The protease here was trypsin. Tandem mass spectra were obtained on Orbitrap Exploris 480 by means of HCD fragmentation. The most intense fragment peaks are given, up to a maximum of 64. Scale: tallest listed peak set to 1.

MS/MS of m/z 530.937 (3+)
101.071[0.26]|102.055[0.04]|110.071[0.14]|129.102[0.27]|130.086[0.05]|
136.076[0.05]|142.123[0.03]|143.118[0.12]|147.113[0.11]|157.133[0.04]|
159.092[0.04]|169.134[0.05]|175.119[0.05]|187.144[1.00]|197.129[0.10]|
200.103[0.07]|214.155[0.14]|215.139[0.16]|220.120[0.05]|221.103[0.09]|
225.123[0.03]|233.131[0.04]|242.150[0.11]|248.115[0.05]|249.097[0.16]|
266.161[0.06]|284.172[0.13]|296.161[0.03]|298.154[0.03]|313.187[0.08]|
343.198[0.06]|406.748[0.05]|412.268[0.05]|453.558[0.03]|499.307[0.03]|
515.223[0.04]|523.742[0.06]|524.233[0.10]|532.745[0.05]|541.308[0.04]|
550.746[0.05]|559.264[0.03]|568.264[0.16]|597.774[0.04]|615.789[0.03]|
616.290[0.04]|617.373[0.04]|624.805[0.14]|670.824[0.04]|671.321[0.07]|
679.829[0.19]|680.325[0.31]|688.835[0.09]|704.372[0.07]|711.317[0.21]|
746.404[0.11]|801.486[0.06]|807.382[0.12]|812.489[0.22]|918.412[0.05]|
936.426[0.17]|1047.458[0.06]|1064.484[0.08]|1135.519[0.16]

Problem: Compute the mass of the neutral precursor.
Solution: 1589.789 Da, obtained as 3 × (m/z − 1.00728).

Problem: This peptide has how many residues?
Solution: Peptide length = 13 residues.

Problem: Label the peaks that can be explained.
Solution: y1 +K 147.113; y2 +H 284.172; y3 +K 412.268; y4 +E 541.308; y5 +Y 704.372; y6 +C 807.382; y7 +E 936.426; y8 +Q 1064.484; y8^2 532.745; y9 +A 1135.519; y9^2 568.264; y10^2 +L 624.805; y11^2 +Q 688.835; b2 +TL 215.139; b3 +Q 343.198; y1-H2O 129.102; y1-NH3 130.086; y2-H2O 266.161; y7-H2O 918.412; y8-NH3 1047.458; y8-H2O^2 523.742; y8-NH3^2 524.233; y9-H2O^2 559.264; y10-NH3^2 616.290; y11-H2O^2 679.829; y11-NH3^2 680.325; b2-H2O 197.129; a2 187.144; internal AQ 200.103; internal LQ-CO 214.155; internal LQ 242.150; internal QLA 313.187; Imm-Q 101.071; Imm-E 102.055; Imm-H 110.071; Imm-Y 136.076

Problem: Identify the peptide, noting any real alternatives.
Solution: TLQLAQECYEKHK
Reliability: 99%